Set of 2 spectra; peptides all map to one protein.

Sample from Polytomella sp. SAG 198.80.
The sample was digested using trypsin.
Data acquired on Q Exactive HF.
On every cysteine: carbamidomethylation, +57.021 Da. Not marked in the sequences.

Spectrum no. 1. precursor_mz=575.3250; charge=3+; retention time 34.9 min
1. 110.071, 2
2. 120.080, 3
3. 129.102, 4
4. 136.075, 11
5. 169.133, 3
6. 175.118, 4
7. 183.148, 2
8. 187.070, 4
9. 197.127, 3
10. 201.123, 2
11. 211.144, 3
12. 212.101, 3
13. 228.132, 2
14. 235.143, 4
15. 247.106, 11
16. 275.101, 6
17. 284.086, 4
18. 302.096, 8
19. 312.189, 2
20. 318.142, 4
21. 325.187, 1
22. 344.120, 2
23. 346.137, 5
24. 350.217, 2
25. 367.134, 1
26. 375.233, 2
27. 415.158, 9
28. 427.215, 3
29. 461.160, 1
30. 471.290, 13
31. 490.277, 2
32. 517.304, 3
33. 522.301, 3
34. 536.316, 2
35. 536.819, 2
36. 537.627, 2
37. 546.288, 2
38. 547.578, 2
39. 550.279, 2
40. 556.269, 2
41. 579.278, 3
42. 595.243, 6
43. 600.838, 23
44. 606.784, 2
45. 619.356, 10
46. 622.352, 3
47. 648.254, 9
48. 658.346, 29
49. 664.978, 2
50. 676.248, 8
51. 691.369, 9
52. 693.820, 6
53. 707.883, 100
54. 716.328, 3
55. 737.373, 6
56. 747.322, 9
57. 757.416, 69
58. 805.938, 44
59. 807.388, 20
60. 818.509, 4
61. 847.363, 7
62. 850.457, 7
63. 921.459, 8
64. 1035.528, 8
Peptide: LPVVDEEGRLVGLATR, 99%
Marked peaks: 169.133 -> internal-PV-CO, 175.118 -> y1, 183.148 -> a2, 187.070 -> internal-EG, 197.127 -> internal-PV, 211.144 -> b2, 517.304 -> y5, 536.316 -> y10²⁺, 536.819 -> y10²⁺ M+1, 537.627 -> y15³⁺, 546.288 -> b10-NH3²⁺, 600.838 -> y11²⁺, 658.346 -> y12²⁺, 707.883 -> y13²⁺, 757.416 -> y14²⁺, 805.938 -> y15²⁺

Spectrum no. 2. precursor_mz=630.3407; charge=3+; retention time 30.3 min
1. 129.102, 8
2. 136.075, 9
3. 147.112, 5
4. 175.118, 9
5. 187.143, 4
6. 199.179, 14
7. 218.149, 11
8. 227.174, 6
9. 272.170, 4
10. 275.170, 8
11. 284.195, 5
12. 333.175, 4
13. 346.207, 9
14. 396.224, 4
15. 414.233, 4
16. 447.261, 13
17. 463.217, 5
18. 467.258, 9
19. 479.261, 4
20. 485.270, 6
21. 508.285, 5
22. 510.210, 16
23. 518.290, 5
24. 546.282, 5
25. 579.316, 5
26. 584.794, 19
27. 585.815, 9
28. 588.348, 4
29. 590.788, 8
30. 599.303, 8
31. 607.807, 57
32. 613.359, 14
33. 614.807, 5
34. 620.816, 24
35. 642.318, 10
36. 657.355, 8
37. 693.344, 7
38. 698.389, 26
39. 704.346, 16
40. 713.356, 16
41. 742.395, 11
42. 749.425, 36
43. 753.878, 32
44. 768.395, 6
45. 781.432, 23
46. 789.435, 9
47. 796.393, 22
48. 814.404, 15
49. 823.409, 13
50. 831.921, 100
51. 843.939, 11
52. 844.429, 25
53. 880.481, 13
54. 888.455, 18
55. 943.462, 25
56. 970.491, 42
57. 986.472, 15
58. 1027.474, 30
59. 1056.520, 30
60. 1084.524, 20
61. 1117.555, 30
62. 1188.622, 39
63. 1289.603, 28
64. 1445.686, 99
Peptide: LLGVVTNRDVEFVNDAK, 99%
Marked peaks: 129.102 -> y1-H2O, 147.112 -> y1, 199.179 -> a2, 218.149 -> y2, 227.174 -> b2, 284.195 -> b3, 333.175 -> y3, 414.233 -> internal-VVTN, 546.282 -> y5, 693.344 -> y6, 704.346 -> y12²⁺, 753.878 -> y13²⁺, 823.409 -> y15-NH3²⁺, 831.921 -> y15²⁺, 888.455 -> y16²⁺, 1289.603 -> y11-NH3

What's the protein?
Inosine-5'-monophosphate dehydrogenase (PPAR00522_LOCUS1861, A0A7S0UKQ8, Polytomella parva).

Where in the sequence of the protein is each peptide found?
LLGVVTNRDVEFVNDAK (147-163), LPVVDEEGRLVGLATR (198-213).

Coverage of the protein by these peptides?
Coverage by residue: 33 of 504 (7%).